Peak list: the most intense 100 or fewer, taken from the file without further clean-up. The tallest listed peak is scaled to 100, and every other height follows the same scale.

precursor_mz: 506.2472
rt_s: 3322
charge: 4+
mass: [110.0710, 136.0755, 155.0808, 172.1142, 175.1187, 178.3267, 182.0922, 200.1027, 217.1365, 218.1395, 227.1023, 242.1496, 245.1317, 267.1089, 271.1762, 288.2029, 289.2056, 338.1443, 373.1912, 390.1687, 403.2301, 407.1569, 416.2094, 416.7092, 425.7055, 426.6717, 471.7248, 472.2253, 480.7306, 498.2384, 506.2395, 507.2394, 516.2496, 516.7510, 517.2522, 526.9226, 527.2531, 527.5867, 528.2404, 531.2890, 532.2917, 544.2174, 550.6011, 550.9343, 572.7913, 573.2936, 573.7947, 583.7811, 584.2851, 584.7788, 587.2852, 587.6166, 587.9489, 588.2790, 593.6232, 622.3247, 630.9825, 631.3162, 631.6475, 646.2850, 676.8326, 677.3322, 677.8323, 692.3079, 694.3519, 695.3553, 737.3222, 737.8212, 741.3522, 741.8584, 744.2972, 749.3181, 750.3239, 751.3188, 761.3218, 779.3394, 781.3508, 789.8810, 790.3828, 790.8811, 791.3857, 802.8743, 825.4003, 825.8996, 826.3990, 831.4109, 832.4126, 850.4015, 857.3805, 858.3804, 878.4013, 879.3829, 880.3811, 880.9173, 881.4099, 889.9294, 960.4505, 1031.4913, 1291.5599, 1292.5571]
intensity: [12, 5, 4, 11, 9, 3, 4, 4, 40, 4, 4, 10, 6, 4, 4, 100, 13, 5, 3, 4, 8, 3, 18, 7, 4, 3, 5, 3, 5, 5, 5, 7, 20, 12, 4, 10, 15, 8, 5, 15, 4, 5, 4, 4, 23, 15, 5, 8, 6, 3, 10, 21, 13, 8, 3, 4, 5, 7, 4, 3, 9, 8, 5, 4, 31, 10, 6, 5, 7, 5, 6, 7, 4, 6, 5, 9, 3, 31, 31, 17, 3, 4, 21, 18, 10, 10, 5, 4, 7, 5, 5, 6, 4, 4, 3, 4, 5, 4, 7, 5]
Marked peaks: y(1) at 175.12, y(2) at 288.20, y(3) at 403.23, y(4) at 531.29, y(5) at 694.35, y(6) at 831.41, y(6)(2+) at 416.21, y(7) at 960.45, y(7)(2+) at 480.73, y(8) at 1031.49, y(8)(2+) at 516.25, y(9)(2+) at 572.79, y(10)(2+) at 622.32, y(12)(2+) at 741.35, y(13)(2+) at 789.88, y(13)(3+) at 526.92, y(14)(2+) at 825.40, y(14)(3+) at 550.60, y(16)(3+) at 630.98, b(2) at 245.13, b(3) at 373.19, b(6) at 692.31, b(7) at 779.34, b(8) at 878.40, y(2)-NH3 at 271.18, y(7)-H2O(2+) at 471.72, y(15)-NH3(2+) at 880.92, b(7)-H2O at 761.32, a(2) at 217.14, int QA at 200.10, int LQ at 242.15, int EH at 267.11, int AEH at 338.14, int YQD at 407.16, int HYQD at 544.22, H immonium at 110.07, Y immonium at 136.08, a(2) M+1 at 218.14, y(2) M+1 at 289.21, y(6)(2+) M+1 at 416.71, y(7)-H2O(2+) M+1 at 472.23, y(8)(2+) M+1 at 516.75, y(8)(2+) M+2 at 517.25, y(13)(3+) M+1 at 527.25, y(13)(3+) M+2 at 527.59, y(4) M+1 at 532.29, y(14)(3+) M+1 at 550.93, y(9)(2+) M+1 at 573.29, y(9)(2+) M+2 at 573.79, y(16)(3+) M+1 at 631.32, y(16)(3+) M+2 at 631.65, y(5) M+1 at 695.36, y(12)(2+) M+1 at 741.86, y(13)(2+) M+1 at 790.38, y(13)(2+) M+2 at 790.88, y(13)(2+) M+3 at 791.39, y(14)(2+) M+1 at 825.90, y(14)(2+) M+2 at 826.40, y(6) M+1 at 832.41
Best match: MLQAPESVLAEHYQDLR + a sodium ion in place of a proton (+21.982 Da) (site open)
Probability correct: 90%
From protein: Nucleoside diphosphate kinase, mitochondrial (NME4, O00746) | Taxon: Homo sapiens

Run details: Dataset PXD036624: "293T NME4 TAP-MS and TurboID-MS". The biological source of the sample is Homo sapiens. Protease used: trypsin. Data were collected with HCD fragmentation on Q Exactive HF.